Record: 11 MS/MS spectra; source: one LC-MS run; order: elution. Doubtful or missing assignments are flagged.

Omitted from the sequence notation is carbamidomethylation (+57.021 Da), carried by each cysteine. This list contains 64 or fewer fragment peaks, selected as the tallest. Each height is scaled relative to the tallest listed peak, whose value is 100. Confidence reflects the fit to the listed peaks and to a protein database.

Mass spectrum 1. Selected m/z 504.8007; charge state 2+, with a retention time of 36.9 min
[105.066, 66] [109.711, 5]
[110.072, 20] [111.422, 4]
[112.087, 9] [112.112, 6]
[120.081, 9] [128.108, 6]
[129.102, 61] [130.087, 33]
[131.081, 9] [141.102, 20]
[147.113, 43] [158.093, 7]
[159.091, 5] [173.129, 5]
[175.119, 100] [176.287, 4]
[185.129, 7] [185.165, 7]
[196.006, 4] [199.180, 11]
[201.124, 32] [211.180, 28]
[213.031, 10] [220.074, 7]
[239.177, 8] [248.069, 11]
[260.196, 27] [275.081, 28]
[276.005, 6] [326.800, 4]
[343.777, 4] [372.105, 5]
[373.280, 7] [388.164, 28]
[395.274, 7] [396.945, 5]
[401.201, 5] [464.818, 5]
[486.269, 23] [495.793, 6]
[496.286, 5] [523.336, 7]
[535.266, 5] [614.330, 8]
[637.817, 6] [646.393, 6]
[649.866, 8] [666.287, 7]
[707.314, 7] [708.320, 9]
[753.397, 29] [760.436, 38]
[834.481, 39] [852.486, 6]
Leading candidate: (+26.02)-VLRQPVDR
Reliability: fair
Peak assignments:
[105.066, 66] [none] [109.711, 5] [none]
[110.072, 20] [none] [111.422, 4] [none]
[112.087, 9] [Imm-R-NH3] [112.112, 6] [none]
[120.081, 9] [none] [128.108, 6] [none]
[129.102, 61] [none] [130.087, 33] [none]
[131.081, 9] [none] [141.102, 20] [none]
[147.113, 43] [none] [158.093, 7] [y1-NH3+]
[159.091, 5] [none] [173.129, 5] [none]
[175.119, 100] [y1+] [176.287, 4] [none]
[185.129, 7] [none] [185.165, 7] [none]
[196.006, 4] [none] [199.180, 11] [none]
[201.124, 32] [none] [211.180, 28] [a2+]
[213.031, 10] [none] [220.074, 7] [none]
[239.177, 8] [b2+] [248.069, 11] [none]
[260.196, 27] [none] [275.081, 28] [none]
[276.005, 6] [none] [326.800, 4] [none]
[343.777, 4] [none] [372.105, 5] [none]
[373.280, 7] [none] [388.164, 28] [none]
[395.274, 7] [b3+] [396.945, 5] [none]
[401.201, 5] [none] [464.818, 5] [none]
[486.269, 23] [y4+] [495.793, 6] [parent-H2O++]
[496.286, 5] [parent-NH3++] [523.336, 7] [b4+]
[535.266, 5] [none] [614.330, 8] [y5+]
[637.817, 6] [none] [646.393, 6] [none]
[649.866, 8] [none] [666.287, 7] [none]
[707.314, 7] [none] [708.320, 9] [none]
[753.397, 29] [y6-NH3+] [760.436, 38] [none]
[834.481, 39] [b7+] [852.486, 6] [none]

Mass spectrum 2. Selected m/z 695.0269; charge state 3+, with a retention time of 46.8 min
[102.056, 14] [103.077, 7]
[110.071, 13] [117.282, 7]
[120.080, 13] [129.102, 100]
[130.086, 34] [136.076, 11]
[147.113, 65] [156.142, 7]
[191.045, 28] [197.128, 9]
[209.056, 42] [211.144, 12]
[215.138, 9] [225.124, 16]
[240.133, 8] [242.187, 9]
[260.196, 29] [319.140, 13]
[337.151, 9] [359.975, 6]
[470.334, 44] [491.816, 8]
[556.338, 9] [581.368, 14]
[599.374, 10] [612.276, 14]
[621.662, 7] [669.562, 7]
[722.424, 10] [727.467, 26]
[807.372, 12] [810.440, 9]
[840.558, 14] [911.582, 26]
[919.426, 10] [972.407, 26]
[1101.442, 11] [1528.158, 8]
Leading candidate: EGKQFSSADEAALKEPIIK with a sodium ion in place of a proton (+21.982 Da); the site is not settled
Reliability: good
Peak assignments:
[102.056, 14] [Imm-E] [103.077, 7] [none]
[110.071, 13] [none] [117.282, 7] [none]
[120.080, 13] [Imm-F] [129.102, 100] [y1-H2O+]
[130.086, 34] [y1-NH3+] [136.076, 11] [none]
[147.113, 65] [y1+] [156.142, 7] [none]
[191.045, 28] [b2-H2O+] [197.128, 9] [none]
[209.056, 42] [b2+] [211.144, 12] [internal-PI]
[215.138, 9] [none] [225.124, 16] [none]
[240.133, 8] [none] [242.187, 9] [y2-H2O+]
[260.196, 29] [y2+] [319.140, 13] [b3-H2O+]
[337.151, 9] [b3+] [359.975, 6] [none]
[470.334, 44] [y4+] [491.816, 8] [y9++]
[556.338, 9] [y10++] [581.368, 14] [y5-H2O+]
[599.374, 10] [y5+] [612.276, 14] [b5+]
[621.662, 7] [none] [669.562, 7] [none]
[722.424, 10] [none] [727.467, 26] [y6+]
[807.372, 12] [b15++] [810.440, 9] [none]
[840.558, 14] [y7+] [911.582, 26] [y8+]
[919.426, 10] [none] [972.407, 26] [b9+]
[1101.442, 11] [b10+] [1528.158, 8] [none]

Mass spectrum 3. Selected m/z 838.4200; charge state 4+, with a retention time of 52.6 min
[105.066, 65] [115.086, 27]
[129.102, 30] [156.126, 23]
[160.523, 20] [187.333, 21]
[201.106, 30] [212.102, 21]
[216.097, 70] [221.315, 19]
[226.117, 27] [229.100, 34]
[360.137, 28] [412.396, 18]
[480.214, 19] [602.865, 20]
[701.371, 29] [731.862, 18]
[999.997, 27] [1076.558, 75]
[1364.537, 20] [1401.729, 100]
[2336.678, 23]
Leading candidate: SQPMMPVSRPM(+15.99)GPVPNPQPIDPASLEEFKR as its M+2 isotope
Reliability: speculative
Could also be: SQPMM(+15.99)PVSRPMGPVPNPQPIDPASLEEFKR as its M+2 isotope (speculative); SQPM(+15.99)MPVSRPMGPVPNPQPIDPASLEEFKR as its M+2 isotope (speculative)
The doubt is over which residue is modified.
Peak assignments, assuming the first:
[105.066, 65] [none] [115.086, 27] [none]
[129.102, 30] [none] [156.126, 23] [none]
[160.523, 20] [none] [187.333, 21] [none]
[201.106, 30] [none] [212.102, 21] [none]
[216.097, 70] [b2+] [221.315, 19] [none]
[226.117, 27] [none] [229.100, 34] [none]
[360.137, 28] [none] [412.396, 18] [none]
[480.214, 19] [none] [602.865, 20] [none]
[701.371, 29] [y12++] [731.862, 18] [none]
[999.997, 27] [none] [1076.558, 75] [y9+]
[1364.537, 20] [none] [1401.729, 100] [y12+]
[2336.678, 23] [none]

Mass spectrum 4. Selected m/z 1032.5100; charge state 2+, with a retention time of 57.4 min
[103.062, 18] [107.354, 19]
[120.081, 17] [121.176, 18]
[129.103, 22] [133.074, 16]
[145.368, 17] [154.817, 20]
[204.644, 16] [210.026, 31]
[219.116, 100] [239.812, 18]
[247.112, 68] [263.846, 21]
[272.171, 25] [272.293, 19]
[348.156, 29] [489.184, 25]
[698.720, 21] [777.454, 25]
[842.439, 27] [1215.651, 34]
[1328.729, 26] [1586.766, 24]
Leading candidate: M(+15.99)VTEEEIQFYVQQFKK as its M+1 isotope
Reliability: good
Theoretical neutral mass: 2062.0081 Da
Peak assignments:
[103.062, 18] [none] [107.354, 19] [none]
[120.081, 17] [Imm-F] [121.176, 18] [none]
[129.103, 22] [y1-H2O+] [133.074, 16] [none]
[145.368, 17] [none] [154.817, 20] [none]
[204.644, 16] [none] [210.026, 31] [none]
[219.116, 100] [a2+] [239.812, 18] [none]
[247.112, 68] [b2+] [263.846, 21] [none]
[272.171, 25] [none] [272.293, 19] [none]
[348.156, 29] [b3+] [489.184, 25] [internal-TEEE]
[698.720, 21] [none] [777.454, 25] [y6+]
[842.439, 27] [none] [1215.651, 34] [y9+]
[1328.729, 26] [y10+] [1586.766, 24] [none]

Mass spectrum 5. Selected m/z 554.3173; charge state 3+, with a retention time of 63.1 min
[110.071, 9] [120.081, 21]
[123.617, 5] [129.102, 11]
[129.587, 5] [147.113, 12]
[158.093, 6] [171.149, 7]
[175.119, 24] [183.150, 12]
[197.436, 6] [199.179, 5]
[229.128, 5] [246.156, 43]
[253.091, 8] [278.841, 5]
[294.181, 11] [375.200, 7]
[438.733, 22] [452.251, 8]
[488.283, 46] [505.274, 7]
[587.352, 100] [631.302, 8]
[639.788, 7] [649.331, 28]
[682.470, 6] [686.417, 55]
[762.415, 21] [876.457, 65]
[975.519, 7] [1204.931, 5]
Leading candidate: (+26.02)-LLHDSGLNVVVLEAR
Reliability: good
Theoretical neutral mass: 1659.9308 Da
Peak assignments:
[110.071, 9] [Imm-H] [120.081, 21] [none]
[123.617, 5] [none] [129.102, 11] [none]
[129.587, 5] [none] [147.113, 12] [none]
[158.093, 6] [y1-NH3+] [171.149, 7] [none]
[175.119, 24] [y1+] [183.150, 12] [none]
[197.436, 6] [none] [199.179, 5] [none]
[229.128, 5] [y2-NH3+] [246.156, 43] [y2+]
[253.091, 8] [internal-HD] [278.841, 5] [none]
[294.181, 11] [y5++] [375.200, 7] [y3+]
[438.733, 22] [b8++] [452.251, 8] [none]
[488.283, 46] [y4+] [505.274, 7] [b4+]
[587.352, 100] [y5+] [631.302, 8] [none]
[639.788, 7] [none] [649.331, 28] [b6+]
[682.470, 6] [none] [686.417, 55] [y6+]
[762.415, 21] [b7+] [876.457, 65] [b8+]
[975.519, 7] [b9+] [1204.931, 5] [none]

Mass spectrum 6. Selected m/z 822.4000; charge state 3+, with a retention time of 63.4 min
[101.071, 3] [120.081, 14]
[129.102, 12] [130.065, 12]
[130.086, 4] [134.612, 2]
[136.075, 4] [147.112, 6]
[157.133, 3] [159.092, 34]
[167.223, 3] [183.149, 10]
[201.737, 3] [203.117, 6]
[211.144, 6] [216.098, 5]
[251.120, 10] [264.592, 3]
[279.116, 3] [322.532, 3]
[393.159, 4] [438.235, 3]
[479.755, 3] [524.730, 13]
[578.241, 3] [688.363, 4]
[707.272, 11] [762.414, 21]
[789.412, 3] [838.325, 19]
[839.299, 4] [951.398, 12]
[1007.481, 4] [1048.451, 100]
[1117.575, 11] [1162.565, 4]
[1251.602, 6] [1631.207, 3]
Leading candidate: LM(+15.99)KGEITLSQWIPLMEENCR as its M+1 isotope
Reliability: fair
Could also be: LM(+15.99)KGEITLSQ(+0.98)WIPLMEENCR (speculative)
Either deamidation, or the instrument picked a heavier isotope.
Peak assignments, assuming the first:
[101.071, 3] [Imm-Q] [120.081, 14] [none]
[129.102, 12] [none] [130.065, 12] [none]
[130.086, 4] [none] [134.612, 2] [none]
[136.075, 4] [none] [147.112, 6] [none]
[157.133, 3] [none] [159.092, 34] [Imm-W]
[167.223, 3] [none] [183.149, 10] [internal-IP-CO]
[201.737, 3] [none] [203.117, 6] [none]
[211.144, 6] [internal-IP] [216.098, 5] [internal-SQ]
[251.120, 10] [none] [264.592, 3] [none]
[279.116, 3] [none] [322.532, 3] [none]
[393.159, 4] [none] [438.235, 3] [none]
[479.755, 3] [none] [524.730, 13] [y8++]
[578.241, 3] [y4+] [688.363, 4] [b6+]
[707.272, 11] [y5+] [762.414, 21] [none]
[789.412, 3] [b7+] [838.325, 19] [y6+]
[839.299, 4] [none] [951.398, 12] [y7+]
[1007.481, 4] [none] [1048.451, 100] [y8+]
[1117.575, 11] [b10+] [1162.565, 4] [none]
[1251.602, 6] [none] [1631.207, 3] [none]

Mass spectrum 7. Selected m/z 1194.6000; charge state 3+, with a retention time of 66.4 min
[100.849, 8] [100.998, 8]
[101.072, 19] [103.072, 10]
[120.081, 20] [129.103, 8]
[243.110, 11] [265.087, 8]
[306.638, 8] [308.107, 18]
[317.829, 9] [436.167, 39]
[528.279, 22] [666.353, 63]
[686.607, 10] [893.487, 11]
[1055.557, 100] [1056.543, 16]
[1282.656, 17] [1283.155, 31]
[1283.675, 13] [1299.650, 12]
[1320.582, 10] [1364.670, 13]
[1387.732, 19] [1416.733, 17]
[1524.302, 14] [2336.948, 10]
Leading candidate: FCQVN(+0.98)TGPLPLLGQSEPEKWMLPPQGAISETR
Reliability: speculative
Could also be: FCQVNTGPLPLLGQ(+0.98)SEPEKWMLPPQGAISETR (speculative); FCQVNTGPLPLLGQSEPEKWMLPPQGAISETR as its M+1 isotope (speculative)
Peak assignments, assuming the first:
[100.849, 8] [none] [100.998, 8] [none]
[101.072, 19] [Imm-Q] [103.072, 10] [none]
[120.081, 20] [Imm-F] [129.103, 8] [none]
[243.110, 11] [none] [265.087, 8] [none]
[306.638, 8] [none] [308.107, 18] [b2+]
[317.829, 9] [none] [436.167, 39] [b3+]
[528.279, 22] [y10++] [666.353, 63] [none]
[686.607, 10] [none] [893.487, 11] [none]
[1055.557, 100] [y10+] [1056.543, 16] [none]
[1282.656, 17] [y23++] [1283.155, 31] [y23++ iso1]
[1283.675, 13] [none] [1299.650, 12] [y12+]
[1320.582, 10] [none] [1364.670, 13] [none]
[1387.732, 19] [y25++] [1416.733, 17] [none]
[1524.302, 14] [y28++] [2336.948, 10] [none]

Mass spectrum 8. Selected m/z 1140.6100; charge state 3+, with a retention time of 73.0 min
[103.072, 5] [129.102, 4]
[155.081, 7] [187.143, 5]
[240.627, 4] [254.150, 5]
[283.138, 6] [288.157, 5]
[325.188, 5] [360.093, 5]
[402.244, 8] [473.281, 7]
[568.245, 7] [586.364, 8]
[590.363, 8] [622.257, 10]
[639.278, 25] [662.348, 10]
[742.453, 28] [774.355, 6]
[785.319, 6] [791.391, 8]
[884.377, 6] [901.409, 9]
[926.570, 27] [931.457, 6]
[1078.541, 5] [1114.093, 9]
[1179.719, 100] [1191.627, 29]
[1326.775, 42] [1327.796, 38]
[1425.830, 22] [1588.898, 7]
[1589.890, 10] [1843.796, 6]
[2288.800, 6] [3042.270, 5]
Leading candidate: SVTLEDGKTFIPGQGNNAYVFPGVALGVIAGGIR as its M+2 isotope
Reliability: fair
Peak assignments:
[103.072, 5] [none] [129.102, 4] [none]
[155.081, 7] [internal-PG] [187.143, 5] [none]
[240.627, 4] [none] [254.150, 5] [internal-PGV]
[283.138, 6] [internal-PGQ] [288.157, 5] [b3+]
[325.188, 5] [internal-PGVA] [360.093, 5] [none]
[402.244, 8] [y4+] [473.281, 7] [y5+]
[568.245, 7] [internal-PGQGNN] [586.364, 8] [y6+]
[590.363, 8] [y13++] [622.257, 10] [none]
[639.278, 25] [none] [662.348, 10] [none]
[742.453, 28] [y8+] [774.355, 6] [none]
[785.319, 6] [none] [791.391, 8] [none]
[884.377, 6] [none] [901.409, 9] [none]
[926.570, 27] [y10+] [931.457, 6] [b9+]
[1078.541, 5] [b10+] [1114.093, 9] [y23++]
[1179.719, 100] [y13+] [1191.627, 29] [b11+]
[1326.775, 42] [y14+] [1327.796, 38] [none]
[1425.830, 22] [y15+] [1588.898, 7] [y16+]
[1589.890, 10] [y16+ iso1] [1843.796, 6] [none]
[2288.800, 6] [none] [3042.270, 5] [none]

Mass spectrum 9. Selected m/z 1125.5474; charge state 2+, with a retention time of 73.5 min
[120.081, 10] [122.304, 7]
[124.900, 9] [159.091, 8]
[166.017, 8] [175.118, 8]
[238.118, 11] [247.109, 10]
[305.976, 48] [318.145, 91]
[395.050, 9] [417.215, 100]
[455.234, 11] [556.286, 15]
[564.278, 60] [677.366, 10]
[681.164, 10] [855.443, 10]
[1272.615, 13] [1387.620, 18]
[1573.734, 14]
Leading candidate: (+42.01)-FGAVFLWDSGSSVGEITGHNK
Reliability: good
Theoretical neutral mass: 2249.0753 Da
Peak assignments:
[120.081, 10] [Imm-F] [122.304, 7] [none]
[124.900, 9] [none] [159.091, 8] [Imm-W]
[166.017, 8] [none] [175.118, 8] [none]
[238.118, 11] [none] [247.109, 10] [b2+]
[305.976, 48] [none] [318.145, 91] [b3+]
[395.050, 9] [none] [417.215, 100] [b4+]
[455.234, 11] [y4+] [556.286, 15] [y5+]
[564.278, 60] [b5+] [677.366, 10] [b6+]
[681.164, 10] [none] [855.443, 10] [y8+]
[1272.615, 13] [y13+] [1387.620, 18] [y14+]
[1573.734, 14] [y15+]

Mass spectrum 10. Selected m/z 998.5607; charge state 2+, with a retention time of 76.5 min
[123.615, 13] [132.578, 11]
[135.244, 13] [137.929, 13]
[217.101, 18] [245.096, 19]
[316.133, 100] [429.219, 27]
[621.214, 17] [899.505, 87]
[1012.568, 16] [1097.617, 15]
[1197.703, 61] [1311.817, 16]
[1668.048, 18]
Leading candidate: (+26.02)-AM(+15.99)AIADALGKIPQTVLWR
Reliability: tentative
Peak assignments:
[123.615, 13] [none] [132.578, 11] [none]
[135.244, 13] [none] [137.929, 13] [none]
[217.101, 18] [a2+] [245.096, 19] [b2+]
[316.133, 100] [b3+] [429.219, 27] [b4+]
[621.214, 17] [none] [899.505, 87] [y7+]
[1012.568, 16] [none] [1097.617, 15] [b11+]
[1197.703, 61] [y10+] [1311.817, 16] [none]
[1668.048, 18] [none]

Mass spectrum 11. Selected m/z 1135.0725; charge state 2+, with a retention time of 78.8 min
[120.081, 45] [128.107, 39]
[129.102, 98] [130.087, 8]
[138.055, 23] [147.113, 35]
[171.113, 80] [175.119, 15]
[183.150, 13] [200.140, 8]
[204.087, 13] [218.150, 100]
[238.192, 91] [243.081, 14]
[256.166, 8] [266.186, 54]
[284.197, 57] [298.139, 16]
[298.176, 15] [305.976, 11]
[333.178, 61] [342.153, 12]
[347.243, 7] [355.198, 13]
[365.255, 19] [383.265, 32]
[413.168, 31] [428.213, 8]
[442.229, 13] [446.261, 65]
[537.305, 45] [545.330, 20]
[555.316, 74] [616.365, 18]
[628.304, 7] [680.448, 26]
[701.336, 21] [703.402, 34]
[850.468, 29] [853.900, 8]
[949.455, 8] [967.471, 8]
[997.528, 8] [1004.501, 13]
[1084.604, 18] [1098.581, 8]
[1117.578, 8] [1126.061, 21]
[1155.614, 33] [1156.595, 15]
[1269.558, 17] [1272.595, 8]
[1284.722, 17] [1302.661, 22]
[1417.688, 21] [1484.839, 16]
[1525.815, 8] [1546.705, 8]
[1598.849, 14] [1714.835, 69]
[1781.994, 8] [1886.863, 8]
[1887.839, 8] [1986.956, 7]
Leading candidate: (+42.01)-IKVGDPAEDFGTFFSAVIDAK
Reliability: good
Theoretical neutral mass: 2268.1314 Da
Peak assignments:
[120.081, 45] [Imm-F] [128.107, 39] [a1+]
[129.102, 98] [y1-H2O+] [130.087, 8] [y1-NH3+]
[138.055, 23] [none] [147.113, 35] [y1+]
[171.113, 80] [internal-AV] [175.119, 15] [none]
[183.150, 13] [none] [200.140, 8] [y2-H2O+]
[204.087, 13] [none] [218.150, 100] [y2+]
[238.192, 91] [none] [243.081, 14] [none]
[256.166, 8] [none] [266.186, 54] [b2-H2O+]
[284.197, 57] [b2+] [298.139, 16] [internal-PAE]
[298.176, 15] [none] [305.976, 11] [none]
[333.178, 61] [y3+] [342.153, 12] [none]
[347.243, 7] [none] [355.198, 13] [none]
[365.255, 19] [b3-H2O+] [383.265, 32] [b3+]
[413.168, 31] [internal-DPAE] [428.213, 8] [none]
[442.229, 13] [none] [446.261, 65] [y4+]
[537.305, 45] [b5-H2O+] [545.330, 20] [y5+]
[555.316, 74] [b5+] [616.365, 18] [y6+]
[628.304, 7] [b12-NH3++] [680.448, 26] [none]
[701.336, 21] [b13-H2O++] [703.402, 34] [y7+]
[850.468, 29] [y8+] [853.900, 8] [b16-H2O++]
[949.455, 8] [b9-H2O+] [967.471, 8] [b9+]
[997.528, 8] [y9+] [1004.501, 13] [none]
[1084.604, 18] [none] [1098.581, 8] [y10+]
[1117.578, 8] [none] [1126.061, 21] [parent-H2O++]
[1155.614, 33] [y11+] [1156.595, 15] [none]
[1269.558, 17] [none] [1272.595, 8] [b12+]
[1284.722, 17] [none] [1302.661, 22] [y12+]
[1417.688, 21] [y13+] [1484.839, 16] [none]
[1525.815, 8] [none] [1546.705, 8] [none]
[1598.849, 14] [none] [1714.835, 69] [y16+]
[1781.994, 8] [none] [1886.863, 8] [y18+]
[1887.839, 8] [none] [1986.956, 7] [none]

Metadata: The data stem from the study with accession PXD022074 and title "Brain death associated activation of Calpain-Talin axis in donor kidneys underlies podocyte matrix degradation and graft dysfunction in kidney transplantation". The sample analysed here came from Homo sapiens. The study asks whether proteolytic degradation of podocyte cytoskeletal proteins in kidneys donated after brain death relates to post-transplant graft dysfunction. Pooled donor kidney biopsies from suboptimal and good outcome groups were separated by SDS-PAGE, and gel lanes were cut into slices for protein topography and migration analysis (PROTOMAP). Each pool was run in two aliquot lanes. Biopsies homogenised in RIPA with inhibitors; pools of five per outcome separated by SDS-PAGE, lanes cut into horizontal slices, in-gel reduction, alkylation and trypsin digestion; nano-UHPLC-MS/MS on Q Exactive HF, label-free. Sample conditions: run type: fraction series; material: kidney cortex biopsy, pooled; fraction: gel slice 12. Digestion was done with trypsin. Instrument | Q Exactive HF.